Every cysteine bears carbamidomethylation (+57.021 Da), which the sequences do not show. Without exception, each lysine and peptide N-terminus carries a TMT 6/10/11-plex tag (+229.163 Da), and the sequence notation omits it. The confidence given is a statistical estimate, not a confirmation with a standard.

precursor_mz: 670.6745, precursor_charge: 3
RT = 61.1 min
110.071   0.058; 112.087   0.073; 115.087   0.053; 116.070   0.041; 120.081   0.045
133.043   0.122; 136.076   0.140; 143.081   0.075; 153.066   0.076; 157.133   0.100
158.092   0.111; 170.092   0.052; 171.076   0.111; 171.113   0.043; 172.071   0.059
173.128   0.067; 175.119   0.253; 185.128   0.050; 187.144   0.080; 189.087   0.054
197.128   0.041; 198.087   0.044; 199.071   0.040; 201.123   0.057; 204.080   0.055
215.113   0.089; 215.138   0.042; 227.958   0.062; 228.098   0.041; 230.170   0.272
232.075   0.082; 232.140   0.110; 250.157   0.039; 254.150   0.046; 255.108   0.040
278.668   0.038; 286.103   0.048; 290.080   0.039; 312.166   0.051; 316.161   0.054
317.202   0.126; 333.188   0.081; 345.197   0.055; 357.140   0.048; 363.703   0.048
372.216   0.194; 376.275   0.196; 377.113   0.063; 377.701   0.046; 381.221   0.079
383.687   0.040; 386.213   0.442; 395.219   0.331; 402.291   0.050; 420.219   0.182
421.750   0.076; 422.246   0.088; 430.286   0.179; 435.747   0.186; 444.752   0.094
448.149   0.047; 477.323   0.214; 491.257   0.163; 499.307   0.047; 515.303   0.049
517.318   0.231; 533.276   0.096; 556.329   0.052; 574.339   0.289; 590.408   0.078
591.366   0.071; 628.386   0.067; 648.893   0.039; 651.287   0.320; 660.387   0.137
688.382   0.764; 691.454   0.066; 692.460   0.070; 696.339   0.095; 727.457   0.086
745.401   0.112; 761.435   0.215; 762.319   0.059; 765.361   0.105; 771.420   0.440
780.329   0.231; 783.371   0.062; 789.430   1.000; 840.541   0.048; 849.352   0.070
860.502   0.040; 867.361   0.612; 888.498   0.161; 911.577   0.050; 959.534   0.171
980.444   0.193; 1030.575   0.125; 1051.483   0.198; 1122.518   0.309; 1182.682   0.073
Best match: SLSGNTVAALSECASTGR
Confidence in the match: 0.99
PTMs: only the fixed ones
Chemical formula: C78[13C]4H141N24[15N]O31S
Calculated monoisotopic mass: 2009.0051 Da
Matched intensity: 66%
Backbone bonds with an ion: 17 of 17
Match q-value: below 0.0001
Annotated peaks: 789.430 b6 | 688.382 b5 | 867.361 y8 | 771.420 b6-H2O | 651.287 y6 | 1122.518 y11 | 574.339 b4 | 230.170 whole tag | 175.119 y1 | 517.318 b3 | 780.329 y7 | 761.435 a6 | 1051.483 y10 | 980.444 y9 | 420.219 y4 | 430.286 b2 | 959.534 b8 | 491.257 y5 | 888.498 b7 | 660.387 a5 | 317.202 b1 | 1030.575 b9 | 133.043 C(cam) immonium | 171.076 internal ST-H2O | 158.092 y1-NH3 | 232.140 y2 | 157.133 internal AL-CO | 215.113 y2-NH3 | 232.075 internal CA | 333.188 y3 | 143.081 internal AA | 112.087 R-NH3 immonium | 849.352 y8-H2O | 173.128 internal LS-CO | 377.113 internal SEC | 172.071 internal GN | 762.319 y7-H2O | 201.123 internal LS | 204.080 internal CA-CO | 189.087 internal ST | 316.161 y3-NH3 | 115.087 internal AA-CO | 556.329 b4-H2O | 402.291 a2 | 185.128 internal AL | 499.307 b3-H2O | 448.149 internal SECA | 171.113 internal VA | 860.502 a7 | 290.080 internal EC

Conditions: Source organism: Drosophila melanogaster. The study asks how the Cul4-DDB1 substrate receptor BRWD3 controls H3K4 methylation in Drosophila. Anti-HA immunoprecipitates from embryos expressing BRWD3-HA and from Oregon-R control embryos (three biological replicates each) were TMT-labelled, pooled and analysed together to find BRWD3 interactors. Experimental condition: material: embryos; time: 18-24 h after egg laying; extract: anti-HA immunoprecipitation; mixed conditions: BRWD3-HA IP and Oregon-R control IP, 3 replicates each. Proteins were cut into peptides with trypsin. Run on Orbitrap Fusion, fragmented with HCD.